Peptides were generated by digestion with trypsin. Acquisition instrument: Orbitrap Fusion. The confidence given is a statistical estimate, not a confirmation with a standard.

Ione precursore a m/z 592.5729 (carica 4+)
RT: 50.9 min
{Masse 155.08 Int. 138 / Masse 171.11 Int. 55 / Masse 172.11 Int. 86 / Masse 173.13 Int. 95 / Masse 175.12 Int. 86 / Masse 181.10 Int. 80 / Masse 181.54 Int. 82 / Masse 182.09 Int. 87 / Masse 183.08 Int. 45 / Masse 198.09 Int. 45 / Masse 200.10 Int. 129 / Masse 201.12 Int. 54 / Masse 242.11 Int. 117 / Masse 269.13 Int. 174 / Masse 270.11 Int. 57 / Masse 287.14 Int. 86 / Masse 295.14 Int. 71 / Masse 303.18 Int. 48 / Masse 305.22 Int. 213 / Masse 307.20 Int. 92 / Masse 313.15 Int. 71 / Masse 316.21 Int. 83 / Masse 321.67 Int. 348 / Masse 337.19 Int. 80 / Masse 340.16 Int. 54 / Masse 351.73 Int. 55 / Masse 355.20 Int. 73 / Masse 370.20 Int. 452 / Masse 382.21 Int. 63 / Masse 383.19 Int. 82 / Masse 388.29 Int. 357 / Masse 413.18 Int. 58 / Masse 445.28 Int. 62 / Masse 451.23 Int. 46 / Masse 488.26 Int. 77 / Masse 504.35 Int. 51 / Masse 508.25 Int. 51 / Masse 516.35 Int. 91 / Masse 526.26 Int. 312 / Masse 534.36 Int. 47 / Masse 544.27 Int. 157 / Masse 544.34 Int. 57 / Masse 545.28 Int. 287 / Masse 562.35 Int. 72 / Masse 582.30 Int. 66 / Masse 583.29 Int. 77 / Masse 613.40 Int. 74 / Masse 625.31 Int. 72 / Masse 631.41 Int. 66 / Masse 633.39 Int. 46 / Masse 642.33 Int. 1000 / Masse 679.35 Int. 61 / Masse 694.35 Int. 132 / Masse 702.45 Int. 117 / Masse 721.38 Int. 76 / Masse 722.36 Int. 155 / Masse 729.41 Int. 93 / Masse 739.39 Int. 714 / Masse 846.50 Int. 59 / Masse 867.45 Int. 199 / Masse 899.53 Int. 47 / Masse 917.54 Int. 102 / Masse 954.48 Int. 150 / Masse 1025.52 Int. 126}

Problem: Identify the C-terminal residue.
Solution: Arginine (R).

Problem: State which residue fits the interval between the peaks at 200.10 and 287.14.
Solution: A residue mass of 87.03, that of serine (S), matches the observed gap of 87.04.

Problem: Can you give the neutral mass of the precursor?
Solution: From (m/z − 1.00728) × 4 we get 2366.262 Da.

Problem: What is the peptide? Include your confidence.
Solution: QASISGPAPTK(tmtpro)ASGAPPGGQQR
Match confidence: almost certain

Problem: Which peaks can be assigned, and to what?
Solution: 642.33: y6 | 739.39: y7 | 370.20: y7^2 | 321.67: y6^2 | 526.26: b6-H2O | 545.28: y5 | 305.22: whole tag | 867.45: y9 | 269.13: b3-H2O | 544.27: b6 | 722.36: y7-NH3 | 954.48: y10 | 155.08: GP internal | 694.35: b8-H2O | 200.10: b2 | 1025.52: y11 | 242.11: SGP internal | 702.45: APTK(tmtpro) internal | 173.13: SI-CO internal | 729.41: y12^2 | 516.35: TK(tmtpro)-H2O internal | 182.09: b2-H2O | 287.14: b3 | 175.12: y1 | 172.11: a2 | 383.19: b4-NH3 | 488.26: y4 | 613.40: PTK(tmtpro)-H2O internal | 355.20: ISGP internal | 625.31: y6-NH3 | 313.15: SGPA internal | 631.41: PTK(tmtpro) internal | 382.21: b4-H2O | 846.50: PTK(tmtpro)ASG internal | 270.11: b3-NH3 | 201.12: SI internal | 340.16: PGGQ internal | 504.35: K(tmtpro)A internal | 303.18: y2 | 534.36: TK(tmtpro) internal | 183.08: b2-NH3

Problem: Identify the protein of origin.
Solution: Synapsin-1 (Syn1, O88935), residues 566 to 587.

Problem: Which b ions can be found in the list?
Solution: b2, b3 and b6.